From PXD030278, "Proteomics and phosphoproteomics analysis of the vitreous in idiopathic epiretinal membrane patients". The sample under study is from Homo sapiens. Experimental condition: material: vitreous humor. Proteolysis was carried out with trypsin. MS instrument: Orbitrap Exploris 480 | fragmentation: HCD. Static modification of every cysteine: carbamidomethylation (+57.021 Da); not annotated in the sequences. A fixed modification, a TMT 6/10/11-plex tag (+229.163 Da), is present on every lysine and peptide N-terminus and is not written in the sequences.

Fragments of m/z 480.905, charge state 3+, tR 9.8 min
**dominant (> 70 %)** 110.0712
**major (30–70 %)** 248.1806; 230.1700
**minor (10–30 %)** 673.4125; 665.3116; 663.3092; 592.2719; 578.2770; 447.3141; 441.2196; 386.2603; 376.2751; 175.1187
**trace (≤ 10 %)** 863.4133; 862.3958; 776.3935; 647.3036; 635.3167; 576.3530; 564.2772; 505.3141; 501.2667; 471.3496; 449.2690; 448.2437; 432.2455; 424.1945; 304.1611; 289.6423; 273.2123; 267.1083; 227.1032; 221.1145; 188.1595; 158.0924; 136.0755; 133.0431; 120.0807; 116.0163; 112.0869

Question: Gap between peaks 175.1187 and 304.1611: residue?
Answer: The difference is 129.0424, which corresponds to glutamate (E), residue mass 129.0426.

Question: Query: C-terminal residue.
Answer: Arginine (R).

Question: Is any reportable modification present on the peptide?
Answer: Yes. Modification(s): oxidation on W1.

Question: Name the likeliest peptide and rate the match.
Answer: W(ox)CALSHHER
Probability: 90%

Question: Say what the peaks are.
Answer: 110.0712 is imm(H), 112.0869 is imm(R-NH3), 133.0431 is imm(C(cam)), 158.0924 is y1-NH3, 175.1187 is y1, 221.1145 is y3++, 230.1700 is whole tag, 267.1083 is internal-HE, 289.6423 is y4++, 304.1611 is y2, 424.1945 is y3-NH3, 432.2455 is b1, 441.2196 is y3, 564.2772 is a2, 578.2770 is y4, 592.2719 is b2, 635.3167 is a3, 647.3036 is y5-H2O, 663.3092 is b3, 665.3116 is y5, 776.3935 is b4

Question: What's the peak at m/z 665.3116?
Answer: That's y5 at m/z 665.3116, in other words the last 5 residues (SHHER), charge 1+.

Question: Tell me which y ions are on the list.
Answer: y1, y2, y3, y4 and y5.

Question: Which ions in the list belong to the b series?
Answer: b1, b2, b3 and b4.

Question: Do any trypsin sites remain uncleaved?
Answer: Zero.